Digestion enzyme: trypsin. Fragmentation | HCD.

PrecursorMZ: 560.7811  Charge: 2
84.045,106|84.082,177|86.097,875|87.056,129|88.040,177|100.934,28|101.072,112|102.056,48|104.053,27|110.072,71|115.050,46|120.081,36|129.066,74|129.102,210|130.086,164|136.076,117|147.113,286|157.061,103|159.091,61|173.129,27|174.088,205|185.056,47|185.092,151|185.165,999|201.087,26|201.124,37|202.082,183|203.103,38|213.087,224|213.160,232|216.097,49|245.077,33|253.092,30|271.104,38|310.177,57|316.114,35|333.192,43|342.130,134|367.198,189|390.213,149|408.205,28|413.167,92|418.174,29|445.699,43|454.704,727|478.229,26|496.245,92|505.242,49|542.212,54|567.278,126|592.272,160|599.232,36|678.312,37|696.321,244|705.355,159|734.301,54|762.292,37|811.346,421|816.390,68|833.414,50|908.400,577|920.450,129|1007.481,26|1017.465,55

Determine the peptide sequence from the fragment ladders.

The uncharged mass of the precursor at m/z 560.7811 (2+) is 1119.548 Da.

For the y series, read from the C-terminus and start from water plus a proton (19.018):
y1 147.113: +128.095 = K
y2 310.177: +163.064 = Y
y3 367.198: +57.021 = G
y4 496.245: +129.047 = E
y5 567.278: +71.033 = A
y6 696.321: +129.043 = E
y7 811.346: +115.025 = D
y8 908.400: +97.054 = P
Subtracting the last y ion from MH+: 212.15 = a gap that fits L/I + V (order open)

That gives [gap 212.15]PDEAEGYK; these steps do not settle the rest.

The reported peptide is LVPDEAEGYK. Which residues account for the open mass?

212.15 Da is LV, whose residues add up to 212.152.
Calculated mass 1119.545 Da; observed 1119.548 Da.

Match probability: 0.99
Peaks accounted for:
| m/z | ion |
|---|---|
| 147.113 | y1 |
| 310.177 | y2 |
| 367.198 | y3 |
| 496.245 | y4 |
| 567.278 | y5 |
| 696.321 | y6 |
| 811.346 | y7 |
| 908.400 | y8 |
| 454.704 | y8 2+ |
| 213.160 | b2 |
| 129.102 | y1-H2O |
| 130.086 | y1-NH3 |
| 478.229 | y4-H2O |
| 678.312 | y6-H2O |
| 445.699 | y8-H2O 2+ |
| 185.165 | a2 |
| 185.092 | internal PD-CO |
| 201.087 | internal EA |
| 213.087 | internal PD |
| 245.077 | internal DE |
| 316.114 | internal DEA |
| 342.130 | internal PDE |
| 413.167 | internal PDEA |
| 542.212 | internal PDEAE |
| 599.232 | internal PDEAEG |
| 84.045 | E-H2O immonium |
| 84.082 | K-NH3 immonium |
| 86.097 | L/I immonium |
| 88.040 | D immonium |
| 102.056 | E immonium |
| 136.076 | Y immonium |